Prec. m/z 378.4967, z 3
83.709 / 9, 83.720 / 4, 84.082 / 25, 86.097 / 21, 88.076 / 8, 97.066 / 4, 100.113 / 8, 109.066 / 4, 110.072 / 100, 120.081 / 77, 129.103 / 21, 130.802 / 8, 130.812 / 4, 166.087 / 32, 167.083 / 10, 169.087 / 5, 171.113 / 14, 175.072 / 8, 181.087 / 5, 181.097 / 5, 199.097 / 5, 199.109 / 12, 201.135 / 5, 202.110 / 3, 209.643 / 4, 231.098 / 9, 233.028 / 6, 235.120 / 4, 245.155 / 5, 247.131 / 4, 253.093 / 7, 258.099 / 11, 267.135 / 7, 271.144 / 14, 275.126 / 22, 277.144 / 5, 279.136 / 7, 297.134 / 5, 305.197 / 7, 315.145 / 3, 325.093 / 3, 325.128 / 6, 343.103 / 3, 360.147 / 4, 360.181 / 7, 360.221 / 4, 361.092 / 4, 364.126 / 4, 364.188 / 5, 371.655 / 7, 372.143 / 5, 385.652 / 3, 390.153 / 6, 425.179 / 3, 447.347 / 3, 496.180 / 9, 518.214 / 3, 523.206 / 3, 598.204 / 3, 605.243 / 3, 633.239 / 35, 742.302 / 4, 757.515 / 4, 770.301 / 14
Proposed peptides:
#1 HHDQDHPTF (confidence 0.99)
Modifications: none; Elemental formula: C49H64N16O16; Matched intensity: 56%; Backbone bonds with an ion: 7 of 8; Protein: Alpha-1-antitrypsin (SERPINA1, P01009); Species: Homo sapiens; Precursor neutral mass: 1132.468 Da
Marked peaks: 166.087 -> y1; 267.135 -> y2; 364.188 -> y3; 275.126 -> b2; 390.153 -> b3; 518.214 -> b4; 633.239 -> b5; 770.301 -> b6; 385.652 -> b6^2; 372.143 -> b3-H2O; 247.131 -> a2; 605.243 -> a5; 742.302 -> a6; 171.113 -> int(PT-CO); 181.097 -> int(PT-H2O); 199.109 -> int(PT); 235.120 -> int(HP); 253.093 -> int(HD); 496.180 -> int(HDQD); 110.072 -> Imm-H; 120.081 -> Imm-F

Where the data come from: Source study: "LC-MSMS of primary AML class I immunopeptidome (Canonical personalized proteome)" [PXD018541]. The biological source of the sample is Homo sapiens. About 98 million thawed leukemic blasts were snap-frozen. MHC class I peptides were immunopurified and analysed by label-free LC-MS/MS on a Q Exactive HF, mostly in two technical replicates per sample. The spectra come from peptides that were not subjected to protease digestion. Source instrument: Q Exactive HF.